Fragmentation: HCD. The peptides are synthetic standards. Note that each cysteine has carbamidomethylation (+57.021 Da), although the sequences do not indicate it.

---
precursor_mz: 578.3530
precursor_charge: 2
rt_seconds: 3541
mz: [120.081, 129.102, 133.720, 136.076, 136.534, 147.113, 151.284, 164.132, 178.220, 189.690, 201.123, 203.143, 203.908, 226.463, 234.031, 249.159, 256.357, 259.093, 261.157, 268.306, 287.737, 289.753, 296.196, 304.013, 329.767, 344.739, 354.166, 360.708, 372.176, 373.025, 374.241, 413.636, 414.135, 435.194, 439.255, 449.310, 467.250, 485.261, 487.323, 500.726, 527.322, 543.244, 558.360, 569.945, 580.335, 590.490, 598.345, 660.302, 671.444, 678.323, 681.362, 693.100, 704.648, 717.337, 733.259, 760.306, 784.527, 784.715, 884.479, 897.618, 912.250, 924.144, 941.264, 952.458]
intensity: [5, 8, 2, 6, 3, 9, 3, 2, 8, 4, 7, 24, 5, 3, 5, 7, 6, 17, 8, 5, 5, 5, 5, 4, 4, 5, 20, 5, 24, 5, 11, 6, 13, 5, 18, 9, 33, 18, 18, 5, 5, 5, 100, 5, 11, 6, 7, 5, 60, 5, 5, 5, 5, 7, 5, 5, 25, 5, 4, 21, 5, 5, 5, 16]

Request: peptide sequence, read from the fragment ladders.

The precursor m/z of 578.3530 at charge 2+ translates to a neutral mass of 1154.691 Da.

y series read C-terminus first; origin at water plus a proton (19.018):
y1 147.113: +128.095 = K
y2 261.157: +114.044 = N
y3 374.241: +113.084 = L/I
y4 487.323: +113.082 = L/I
y5 558.360: +71.037 = A
y6 671.444: +113.084 = L/I
y7 784.527: +113.083 = L/I
y8 897.618: +113.091 = L/I
Whole peptide (MH+) minus the last y ion: 258.08 = a gap consistent with E + E

b series, read from the N-terminus, beginning at a proton (1.007):
b2 259.093: +258.086 = a gap consistent with E + E
b3 372.176: +113.083 = L/I
b4 485.261: +113.085 = L/I
b5 598.345: +113.084 = L/I

The steps fix <gap 258.086>LLLALLNK, where a mass stands for residues that they leave open. I and L are not distinguished.

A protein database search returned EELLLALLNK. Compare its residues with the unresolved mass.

The gap of 258.086 is EE, calculated 258.085.
The peptide's calculated mass is 1154.691 Da.

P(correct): 99%
Fragment annotation:
- y5, 558.360
- y6, 671.444
- b4-H2O, 467.250
- y7, 784.527
- b3, 372.176
- y8, 897.618
- b3-H2O, 354.166
- b4, 485.261
- y4, 487.323
- b2, 259.093
- y3, 374.241
- b5-H2O, 580.335
- y1, 147.113
- y8²⁺, 449.310
- y2, 261.157
- y1-H2O, 129.102
- b5, 598.345